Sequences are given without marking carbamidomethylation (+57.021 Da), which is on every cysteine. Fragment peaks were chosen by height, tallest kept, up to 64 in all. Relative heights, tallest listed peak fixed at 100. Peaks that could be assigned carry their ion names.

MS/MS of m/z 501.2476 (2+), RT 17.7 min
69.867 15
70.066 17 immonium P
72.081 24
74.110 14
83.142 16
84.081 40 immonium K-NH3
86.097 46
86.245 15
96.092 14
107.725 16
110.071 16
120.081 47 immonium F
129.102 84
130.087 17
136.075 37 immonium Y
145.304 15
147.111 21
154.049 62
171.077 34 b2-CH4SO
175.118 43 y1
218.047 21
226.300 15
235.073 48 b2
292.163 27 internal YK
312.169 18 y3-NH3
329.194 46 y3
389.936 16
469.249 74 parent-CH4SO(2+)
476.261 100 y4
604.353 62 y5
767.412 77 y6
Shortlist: {"SM[Oxidation]YKFPGR": "99%"}
Precursor error: +0.6 ppm; Bond coverage: 5 of 7; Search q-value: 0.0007; Residues the ladder does not order: S1-M2, P6-G7

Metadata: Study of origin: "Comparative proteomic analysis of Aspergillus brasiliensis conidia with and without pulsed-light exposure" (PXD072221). Sample from Aspergillus brasiliensis CBS 101740. Experimental condition: strain: CBS 101740; material: conidia; treatment: pulsed light; dose: 1.24 J/cm2. Proteolytic enzyme: trypsin. Run on Q Exactive HF.